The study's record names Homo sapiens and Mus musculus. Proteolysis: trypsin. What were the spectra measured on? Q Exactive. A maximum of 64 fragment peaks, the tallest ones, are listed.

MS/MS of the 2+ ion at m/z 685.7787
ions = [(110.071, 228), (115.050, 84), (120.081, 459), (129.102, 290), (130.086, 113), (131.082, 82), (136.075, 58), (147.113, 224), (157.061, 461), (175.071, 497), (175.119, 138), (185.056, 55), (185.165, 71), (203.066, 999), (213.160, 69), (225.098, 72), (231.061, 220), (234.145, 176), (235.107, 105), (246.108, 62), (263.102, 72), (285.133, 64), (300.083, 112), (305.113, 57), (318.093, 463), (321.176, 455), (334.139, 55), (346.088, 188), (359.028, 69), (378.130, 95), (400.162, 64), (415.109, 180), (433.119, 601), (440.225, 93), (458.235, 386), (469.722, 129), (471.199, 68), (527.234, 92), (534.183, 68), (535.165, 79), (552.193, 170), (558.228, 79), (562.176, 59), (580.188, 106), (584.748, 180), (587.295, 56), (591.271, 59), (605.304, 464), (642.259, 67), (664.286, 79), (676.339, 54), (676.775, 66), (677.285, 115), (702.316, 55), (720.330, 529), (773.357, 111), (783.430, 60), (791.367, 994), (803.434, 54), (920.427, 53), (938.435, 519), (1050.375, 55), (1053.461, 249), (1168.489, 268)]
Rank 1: SDDDFADFHSSK
Probability: 99%
Modifications: none
Formula: C58H79N15O24
Calculated mass: 1369.5422 Da
Error: +0.4 ppm
Bond coverage: 11 of 11
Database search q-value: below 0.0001
Organism: Homo sapiens
Precursor neutral mass: 1369.543 Da
Stretches of unproven order: none
Fragment ions: 110.071: imm. H, 120.081: imm. F, 129.102: y1-H2O, 130.086: y1-NH3, 147.113: y1, 175.071: a2, 185.056: b2-H2O, 203.066: b2, 225.098: int. HS, 231.061: int. DD, 234.145: y2, 235.107: int. DF-CO, 263.102: int. DF, 285.133: int. FH, 300.083: b3-H2O, 318.093: b3, 321.176: y3, 334.139: int. DFA, 346.088: int. DDD, 378.130: int. DDF, 400.162: int. DFH, 415.109: b4-H2O, 433.119: b4, 440.225: y4-H2O, 458.235: y4, 469.722: y8²⁺, 471.199: int. ADFH, 527.234: y9²⁺, 552.193: a5, 562.176: b5-H2O, 580.188: b5, 584.748: y10²⁺, 587.295: y5-H2O, 605.304: y5, 642.259: y11²⁺, 676.775: parent-H2O²⁺, 702.316: y6-H2O, 720.330: y6, 773.357: y7-H2O, 791.367: y7, 920.427: y8-H2O, 938.435: y8, 1050.375: b9, 1053.461: y9, 1168.489: y10